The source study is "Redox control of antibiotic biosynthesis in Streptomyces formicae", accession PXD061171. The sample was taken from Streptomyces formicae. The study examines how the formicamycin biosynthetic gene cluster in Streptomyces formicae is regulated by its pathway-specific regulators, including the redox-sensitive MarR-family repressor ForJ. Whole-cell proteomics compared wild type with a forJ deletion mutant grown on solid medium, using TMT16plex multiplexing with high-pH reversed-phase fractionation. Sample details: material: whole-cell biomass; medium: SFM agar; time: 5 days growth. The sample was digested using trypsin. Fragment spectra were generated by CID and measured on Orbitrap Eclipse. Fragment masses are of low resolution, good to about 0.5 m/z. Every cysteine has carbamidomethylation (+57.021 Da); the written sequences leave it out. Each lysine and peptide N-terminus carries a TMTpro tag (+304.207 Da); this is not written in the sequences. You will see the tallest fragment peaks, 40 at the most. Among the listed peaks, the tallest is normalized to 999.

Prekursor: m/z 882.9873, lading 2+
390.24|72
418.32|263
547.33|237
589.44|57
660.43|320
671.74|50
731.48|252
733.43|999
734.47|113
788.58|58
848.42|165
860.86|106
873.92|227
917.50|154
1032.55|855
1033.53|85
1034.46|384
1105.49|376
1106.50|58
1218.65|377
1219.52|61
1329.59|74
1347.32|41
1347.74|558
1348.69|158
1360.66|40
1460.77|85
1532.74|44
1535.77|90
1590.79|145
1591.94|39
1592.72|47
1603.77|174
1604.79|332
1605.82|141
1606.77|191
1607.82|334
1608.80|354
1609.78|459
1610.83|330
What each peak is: 589.44 -> y5 | 733.43 -> y7 +GS | 848.42 -> y8 +D | 1034.46 -> y10 +GE | 1105.49 -> y11 +A | 1218.65 -> y12 +L | 1347.74 -> y13 +E | 418.32 -> b1 +I | 547.33 -> b2 +E | 660.43 -> b3 +L | 731.48 -> b4 +A | 788.58 -> b5 +G | 917.50 -> b6 +E | 1032.55 -> b7 +D | 1590.79 -> b13 | 1329.59 -> y13-H2O | 1360.66 -> b11-H2O | 1460.77 -> b12-NH3 | 390.24 -> a1 | 873.92 -> p-H2O 2+ | 734.47 -> y7 isotope | 1033.53 -> b7 isotope | 1106.50 -> y11 isotope | 1219.52 -> y12 isotope | 1348.69 -> y13 isotope | 1591.94 -> b13 isotope
Call: IELAGEDGSTTVLR
ID confidence: high
Mass error: +0.6 ppm | Intensity explained: 70% | Protein: Isocitrate dehydrogenase [NADP] (KY5_1371c, A0A291Q3V9) | Location: 198-211 | Observed mass: 1763.960 Da | Order not fixed by the main ion series: G8-S9, T10-L13